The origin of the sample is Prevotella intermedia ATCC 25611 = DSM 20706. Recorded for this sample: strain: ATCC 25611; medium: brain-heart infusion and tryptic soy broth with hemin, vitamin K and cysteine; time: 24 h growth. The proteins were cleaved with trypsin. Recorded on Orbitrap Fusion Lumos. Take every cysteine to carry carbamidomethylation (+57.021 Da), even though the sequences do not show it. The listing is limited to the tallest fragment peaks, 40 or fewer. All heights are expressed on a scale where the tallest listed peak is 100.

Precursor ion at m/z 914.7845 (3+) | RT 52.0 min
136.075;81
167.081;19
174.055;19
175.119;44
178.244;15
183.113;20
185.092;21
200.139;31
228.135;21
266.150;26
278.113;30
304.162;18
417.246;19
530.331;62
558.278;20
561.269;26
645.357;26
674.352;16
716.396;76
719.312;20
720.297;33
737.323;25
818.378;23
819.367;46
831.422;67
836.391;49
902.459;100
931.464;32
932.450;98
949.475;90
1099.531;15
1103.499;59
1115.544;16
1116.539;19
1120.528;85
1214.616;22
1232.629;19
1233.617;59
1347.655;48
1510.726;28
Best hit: QVEQDHVIPSVYNLW[+31.9898]ADADLLER 90%
Modified residues: dioxidation on W15
Chemical formula: C121H184N32O41
Backbone bonds with an ion: 16 of 22
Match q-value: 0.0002
Observed mass: 2741.332 Da
Peak labels:
136.075;81 imm. Y
167.081;19 PS-H2O internal
174.055;19 unassigned
175.119;44 y(1)
178.244;15 unassigned
183.113;20 unassigned
185.092;21 PS internal
200.139;31 a(2)
228.135;21 b(2)
266.150;26 unassigned
278.113;30 YN internal
304.162;18 y(2)
417.246;19 y(3)
530.331;62 y(4)
558.278;20 b(10)-H2O^2
561.269;26 PSVYN internal
645.357;26 y(5)
674.352;16 PSVYNL internal
716.396;76 y(6)
719.312;20 b(6)-H2O
720.297;33 b(6)-NH3
737.323;25 b(6)
818.378;23 b(7)-H2O
819.367;46 b(7)-NH3
831.422;67 y(7)
836.391;49 b(7)
902.459;100 y(8)
931.464;32 b(8)-H2O
932.450;98 b(8)-NH3
949.475;90 b(8)
1099.531;15 unassigned
1103.499;59 y(9)-NH3
1115.544;16 b(10)-H2O
1116.539;19 b(10)-NH3
1120.528;85 y(9)
1214.616;22 b(11)-H2O
1232.629;19 b(11)
1233.617;59 y(10)
1347.655;48 y(11)
1510.726;28 y(12)